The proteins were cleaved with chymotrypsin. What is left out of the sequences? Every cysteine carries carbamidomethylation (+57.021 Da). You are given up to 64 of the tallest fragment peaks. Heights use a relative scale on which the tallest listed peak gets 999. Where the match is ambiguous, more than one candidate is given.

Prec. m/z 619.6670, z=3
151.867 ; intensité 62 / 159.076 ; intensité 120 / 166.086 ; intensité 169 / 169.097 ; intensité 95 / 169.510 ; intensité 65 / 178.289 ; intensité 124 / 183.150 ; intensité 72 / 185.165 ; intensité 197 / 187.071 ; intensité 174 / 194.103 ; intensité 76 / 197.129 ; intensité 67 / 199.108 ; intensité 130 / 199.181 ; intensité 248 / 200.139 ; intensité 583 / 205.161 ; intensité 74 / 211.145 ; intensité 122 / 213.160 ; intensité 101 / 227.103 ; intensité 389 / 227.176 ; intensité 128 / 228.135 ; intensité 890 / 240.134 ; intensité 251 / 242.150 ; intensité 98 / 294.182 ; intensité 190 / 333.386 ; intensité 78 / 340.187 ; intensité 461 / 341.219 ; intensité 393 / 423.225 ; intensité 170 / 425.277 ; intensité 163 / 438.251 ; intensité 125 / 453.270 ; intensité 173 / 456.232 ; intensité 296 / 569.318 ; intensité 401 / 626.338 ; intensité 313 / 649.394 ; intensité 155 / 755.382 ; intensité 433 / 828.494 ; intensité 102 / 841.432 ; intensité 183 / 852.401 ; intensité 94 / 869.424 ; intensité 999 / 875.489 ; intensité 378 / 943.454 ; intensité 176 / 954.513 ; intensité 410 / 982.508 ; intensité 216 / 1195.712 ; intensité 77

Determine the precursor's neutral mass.
Multiplying (m/z − 1.00728) by 3 gives a neutral mass of 1855.979 Da.

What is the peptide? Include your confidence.
- RANGGLGENLPELIEKF, probability 0.99

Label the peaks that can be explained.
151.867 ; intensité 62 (?) / 159.076 ; intensité 120 (?) / 166.086 ; intensité 169 (y1) / 169.097 ; intensité 95 (?) / 169.510 ; intensité 65 (?) / 178.289 ; intensité 124 (?) / 183.150 ; intensité 72 (?) / 185.165 ; intensité 197 (?) / 187.071 ; intensité 174 (?) / 194.103 ; intensité 76 (?) / 197.129 ; intensité 67 (?) / 199.108 ; intensité 130 (?) / 199.181 ; intensité 248 (?) / 200.139 ; intensité 583 (?) / 205.161 ; intensité 74 (?) / 211.145 ; intensité 122 (?) / 213.160 ; intensité 101 (?) / 227.103 ; intensité 389 (?) / 227.176 ; intensité 128 (?) / 228.135 ; intensité 890 (int(GGL)) / 240.134 ; intensité 251 (?) / 242.150 ; intensité 98 (?) / 294.182 ; intensité 190 (y2) / 333.386 ; intensité 78 (?) / 340.187 ; intensité 461 (int(LPE)) / 341.219 ; intensité 393 (?) / 423.225 ; intensité 170 (y3) / 425.277 ; intensité 163 (?) / 438.251 ; intensité 125 (y7²⁺) / 453.270 ; intensité 173 (int(LPEL)) / 456.232 ; intensité 296 (b5) / 569.318 ; intensité 401 (b6) / 626.338 ; intensité 313 (b7) / 649.394 ; intensité 155 (y5) / 755.382 ; intensité 433 (b8) / 828.494 ; intensité 102 (?) / 841.432 ; intensité 183 (a9) / 852.401 ; intensité 94 (b9-NH3) / 869.424 ; intensité 999 (b9) / 875.489 ; intensité 378 (y7) / 943.454 ; intensité 176 (?) / 954.513 ; intensité 410 (a10) / 982.508 ; intensité 216 (b10) / 1195.712 ; intensité 77 (?)

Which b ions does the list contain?
b5, b6, b7, b8, b9 and b10.

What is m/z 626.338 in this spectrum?
What appears at m/z 626.338 is b7, namely the first 7 residues (RANGGLG), charge 1+.